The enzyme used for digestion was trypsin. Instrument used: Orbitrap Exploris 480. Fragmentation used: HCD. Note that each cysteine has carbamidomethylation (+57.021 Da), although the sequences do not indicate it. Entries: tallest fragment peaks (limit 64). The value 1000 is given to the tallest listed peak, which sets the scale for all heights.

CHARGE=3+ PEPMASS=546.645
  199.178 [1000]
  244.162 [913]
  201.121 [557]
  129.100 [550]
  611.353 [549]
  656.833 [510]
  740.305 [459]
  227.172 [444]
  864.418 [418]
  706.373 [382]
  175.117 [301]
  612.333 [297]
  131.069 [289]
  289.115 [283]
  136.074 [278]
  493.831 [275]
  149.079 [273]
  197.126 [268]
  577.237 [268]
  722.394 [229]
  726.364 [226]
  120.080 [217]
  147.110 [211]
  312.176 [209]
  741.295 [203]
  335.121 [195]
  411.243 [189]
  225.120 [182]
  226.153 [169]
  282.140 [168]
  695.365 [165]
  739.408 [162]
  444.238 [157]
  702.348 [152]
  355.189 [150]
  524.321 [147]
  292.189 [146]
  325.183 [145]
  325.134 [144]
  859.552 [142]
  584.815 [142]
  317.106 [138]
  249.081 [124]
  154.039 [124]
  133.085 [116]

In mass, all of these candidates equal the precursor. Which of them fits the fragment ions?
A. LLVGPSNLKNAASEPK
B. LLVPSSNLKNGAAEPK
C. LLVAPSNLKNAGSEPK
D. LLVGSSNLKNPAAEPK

Candidate D: LLVGSSNLKNPAAEPK. Totals of matched b and y ions: 5 for A, 6 for B, 6 for C and 9 for D.

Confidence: 99%
Identified fragments: {"129.100": "y1-H2O", "147.110": "y1", "199.178": "a2", "226.153": "y2-H2O", "227.172": "b2", "244.162": "y2", "355.189": "y3-H2O", "444.238": "y4", "584.815": "y11++", "612.333": "y6", "656.833": "y13++", "706.373": "y14++", "726.364": "y7"}